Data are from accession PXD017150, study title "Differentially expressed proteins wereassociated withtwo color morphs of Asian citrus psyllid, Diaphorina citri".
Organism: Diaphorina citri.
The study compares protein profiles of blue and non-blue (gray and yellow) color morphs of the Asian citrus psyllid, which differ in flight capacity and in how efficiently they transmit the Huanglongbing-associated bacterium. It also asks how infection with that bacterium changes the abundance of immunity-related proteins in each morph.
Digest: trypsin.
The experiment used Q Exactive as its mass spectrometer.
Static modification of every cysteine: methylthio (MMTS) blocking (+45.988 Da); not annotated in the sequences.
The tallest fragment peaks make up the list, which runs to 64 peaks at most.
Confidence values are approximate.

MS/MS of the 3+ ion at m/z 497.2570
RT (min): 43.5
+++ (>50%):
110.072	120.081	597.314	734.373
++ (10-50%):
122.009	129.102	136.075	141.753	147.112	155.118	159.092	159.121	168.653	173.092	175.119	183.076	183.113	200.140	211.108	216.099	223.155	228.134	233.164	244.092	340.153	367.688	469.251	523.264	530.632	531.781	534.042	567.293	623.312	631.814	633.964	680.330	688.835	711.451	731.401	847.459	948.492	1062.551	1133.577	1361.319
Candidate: LNEANTLHQFFR (99%)
PTMs: none | Mass error: +1.2 ppm | Matched intensity: 65% | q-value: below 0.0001 | Observed mass: 1488.749 Da | Order not shown by the fragments: none
Peaks accounted for: 110.072 -> Imm-H | 120.081 -> Imm-F | 175.119 -> y1+ | 200.140 -> a2+ | 211.108 -> b2-NH3+ | 216.099 -> int. NT | 228.134 -> b2+ | 244.092 -> int. NE | 340.153 -> b3-NH3+ | 367.688 -> y5++ | 469.251 -> y3+ | 523.264 -> y8-NH3++ | 531.781 -> y8++ | 567.293 -> y9++ | 597.314 -> y4+ | 623.312 -> y10-NH3++ | 631.814 -> y10++ | 680.330 -> y11-NH3++ | 688.835 -> y11++ | 734.373 -> y5+ | 847.459 -> y6+ | 948.492 -> y7+ | 1062.551 -> y8+ | 1133.577 -> y9+